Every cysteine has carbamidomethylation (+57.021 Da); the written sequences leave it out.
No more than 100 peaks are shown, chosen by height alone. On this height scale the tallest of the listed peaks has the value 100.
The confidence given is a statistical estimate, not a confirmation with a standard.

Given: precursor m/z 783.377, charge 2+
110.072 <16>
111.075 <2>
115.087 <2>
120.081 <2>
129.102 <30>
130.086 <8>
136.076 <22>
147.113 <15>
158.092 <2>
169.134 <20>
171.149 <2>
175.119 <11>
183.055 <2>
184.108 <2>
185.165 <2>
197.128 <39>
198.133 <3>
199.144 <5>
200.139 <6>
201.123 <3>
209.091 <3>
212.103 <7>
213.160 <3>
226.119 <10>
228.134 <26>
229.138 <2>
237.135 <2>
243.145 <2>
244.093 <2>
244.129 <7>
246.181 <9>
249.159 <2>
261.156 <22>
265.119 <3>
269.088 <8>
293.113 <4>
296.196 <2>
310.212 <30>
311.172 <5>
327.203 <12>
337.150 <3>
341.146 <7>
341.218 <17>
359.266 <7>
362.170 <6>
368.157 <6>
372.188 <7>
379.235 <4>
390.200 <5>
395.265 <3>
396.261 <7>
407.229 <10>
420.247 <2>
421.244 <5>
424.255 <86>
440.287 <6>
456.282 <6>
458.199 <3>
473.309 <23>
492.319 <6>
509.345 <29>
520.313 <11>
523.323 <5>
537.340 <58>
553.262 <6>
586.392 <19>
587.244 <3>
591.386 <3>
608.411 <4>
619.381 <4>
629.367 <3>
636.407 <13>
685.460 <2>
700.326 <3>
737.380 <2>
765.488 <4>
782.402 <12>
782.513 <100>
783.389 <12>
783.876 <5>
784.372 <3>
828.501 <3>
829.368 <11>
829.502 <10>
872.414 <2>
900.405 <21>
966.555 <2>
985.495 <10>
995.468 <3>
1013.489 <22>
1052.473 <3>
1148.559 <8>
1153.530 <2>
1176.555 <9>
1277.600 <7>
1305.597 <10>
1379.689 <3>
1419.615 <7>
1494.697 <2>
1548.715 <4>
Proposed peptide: AN[Deamidated]RDEIEALYENK (confidence 95%)
Modified residues: deamidation on N2
Formula: C66H104N18O26
Theoretical neutral mass: 1564.7369 Da
Explained intensity: 24%
Residues whose order the peaks leave open: R3-D4
Assignments: y1-H2O = 129.102, y1-NH3 = 130.086, imm Y = 136.076, y1 = 147.113, y2-H2O = 243.145, y2-NH3 = 244.129, y2 = 261.156, y3-H2O = 372.188, y3 = 390.200, b4 = 458.199, y4 = 553.262, b5 = 587.244, b6 = 700.326, y6 = 737.380, b7 = 829.368, a8 = 872.414, b8 = 900.405, a9 = 985.495, b9 = 1013.489, a10 = 1148.559, b10 = 1176.555, a11 = 1277.600, b11 = 1305.597, y11 = 1379.689, y12 = 1494.697

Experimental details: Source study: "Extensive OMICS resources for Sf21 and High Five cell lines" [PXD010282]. The study covers Spodoptera frugiperda and Trichoplusia ni. Sample conditions: strain: Sf21; material: cells; extract: tryptic peptides, high pH reversed-phase prefractionated; method: MaxQuant Andromeda peak list, HCD FTMS. The protein sample was treated with trypsin for digestion. Multiply charged fragments may be listed at their singly charged m/z, since the data were charge-deconvoluted.